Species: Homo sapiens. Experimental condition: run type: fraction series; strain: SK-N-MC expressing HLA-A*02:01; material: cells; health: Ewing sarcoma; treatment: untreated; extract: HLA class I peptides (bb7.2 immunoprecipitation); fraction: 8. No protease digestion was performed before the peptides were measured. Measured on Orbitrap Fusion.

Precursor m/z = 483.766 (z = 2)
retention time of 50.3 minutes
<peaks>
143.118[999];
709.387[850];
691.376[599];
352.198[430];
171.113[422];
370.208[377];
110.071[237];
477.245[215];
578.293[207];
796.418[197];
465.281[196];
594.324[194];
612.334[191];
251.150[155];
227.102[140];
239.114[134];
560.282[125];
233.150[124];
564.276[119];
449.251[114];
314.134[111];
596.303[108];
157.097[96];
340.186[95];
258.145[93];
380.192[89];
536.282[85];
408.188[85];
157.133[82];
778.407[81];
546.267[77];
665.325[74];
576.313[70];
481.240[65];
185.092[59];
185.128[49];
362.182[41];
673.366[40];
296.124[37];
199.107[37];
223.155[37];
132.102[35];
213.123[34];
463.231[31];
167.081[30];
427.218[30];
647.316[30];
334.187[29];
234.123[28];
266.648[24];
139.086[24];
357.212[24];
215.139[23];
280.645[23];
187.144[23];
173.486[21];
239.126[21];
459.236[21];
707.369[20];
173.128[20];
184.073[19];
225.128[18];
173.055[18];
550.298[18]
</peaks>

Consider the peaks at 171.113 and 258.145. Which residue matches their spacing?
Gap: 87.032 | Match: serine (S) | Residue mass: 87.032

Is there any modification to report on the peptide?
Negative.

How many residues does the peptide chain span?
Its length is 9 residues.

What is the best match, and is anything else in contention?
* GLSPEIHTL (99%)

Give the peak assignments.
[(143.118, "a2+"), (709.387, "y6+"), (691.376, "y6-H2O+"), (352.198, "y3-H2O+"), (171.113, "b2+"), (370.208, "y3+"), (110.071, "Imm-H"), (477.245, "PEIH internal"), (578.293, "PEIHT internal"), (796.418, "y7+"), (465.281, "y4-H2O+"), (594.324, "y5-H2O+"), (612.334, "y5+"), (251.150, "IH internal"), (227.102, "PE internal"), (239.114, "HT internal"), (233.150, "y2+"), (314.134, "SPE internal"), (157.097, "SP-CO internal"), (340.186, "PEI internal"), (258.145, "b3+"), (380.192, "EIH internal"), (778.407, "y7-H2O+"), (481.240, "EIHT internal"), (185.092, "SP internal"), (362.182, "EIH-H2O internal"), (296.124, "SPE-H2O internal"), (199.107, "PE-CO internal"), (223.155, "IH-CO internal"), (132.102, "y1+"), (167.081, "SP-H2O internal"), (427.218, "LSPE internal"), (215.139, "y2-H2O+")]

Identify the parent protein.
Serine/threonine-protein phosphatase 2B catalytic subunit beta isoform (PPP3CB, P16298), residues 210 to 218.